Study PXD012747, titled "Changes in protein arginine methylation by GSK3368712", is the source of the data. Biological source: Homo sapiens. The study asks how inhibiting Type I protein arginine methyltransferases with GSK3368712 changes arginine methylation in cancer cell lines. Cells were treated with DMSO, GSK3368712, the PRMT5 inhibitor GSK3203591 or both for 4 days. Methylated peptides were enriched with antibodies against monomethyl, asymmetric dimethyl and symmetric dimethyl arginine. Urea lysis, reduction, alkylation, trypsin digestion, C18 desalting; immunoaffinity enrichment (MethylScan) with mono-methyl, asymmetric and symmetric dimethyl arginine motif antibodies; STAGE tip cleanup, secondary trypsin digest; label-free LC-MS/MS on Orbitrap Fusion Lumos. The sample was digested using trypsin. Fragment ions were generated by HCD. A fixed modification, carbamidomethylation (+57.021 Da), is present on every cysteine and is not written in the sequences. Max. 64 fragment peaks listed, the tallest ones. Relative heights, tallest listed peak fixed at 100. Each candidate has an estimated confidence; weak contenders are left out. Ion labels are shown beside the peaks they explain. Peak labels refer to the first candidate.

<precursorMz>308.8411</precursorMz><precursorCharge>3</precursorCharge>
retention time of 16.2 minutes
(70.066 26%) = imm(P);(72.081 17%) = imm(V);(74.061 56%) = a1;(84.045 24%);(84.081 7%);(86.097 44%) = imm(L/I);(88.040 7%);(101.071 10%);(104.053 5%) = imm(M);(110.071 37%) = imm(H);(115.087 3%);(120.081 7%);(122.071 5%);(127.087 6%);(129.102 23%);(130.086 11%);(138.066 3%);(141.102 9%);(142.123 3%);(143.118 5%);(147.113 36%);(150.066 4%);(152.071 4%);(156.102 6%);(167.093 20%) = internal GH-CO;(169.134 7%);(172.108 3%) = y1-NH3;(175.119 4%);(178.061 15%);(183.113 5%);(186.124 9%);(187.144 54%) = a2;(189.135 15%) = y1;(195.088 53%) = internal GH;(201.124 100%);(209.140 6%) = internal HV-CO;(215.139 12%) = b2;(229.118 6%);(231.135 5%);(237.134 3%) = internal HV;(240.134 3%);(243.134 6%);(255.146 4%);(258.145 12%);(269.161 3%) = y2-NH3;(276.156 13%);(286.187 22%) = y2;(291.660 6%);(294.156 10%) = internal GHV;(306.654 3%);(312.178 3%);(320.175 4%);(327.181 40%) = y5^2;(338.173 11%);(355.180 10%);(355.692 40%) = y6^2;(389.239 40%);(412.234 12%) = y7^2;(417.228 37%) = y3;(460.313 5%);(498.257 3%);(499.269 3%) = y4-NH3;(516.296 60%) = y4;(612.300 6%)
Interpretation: TLGHVMPR[Methyl] [very strong]
Error: +0.4 ppm
Intensity explained: 56%
Protein: 5'-3' exoribonuclease 2 (XRN2, Q9H0D6)
Residues: 817-824
Species: Homo sapiens
Observed mass: 923.501 Da
Residues whose order the peaks leave open: none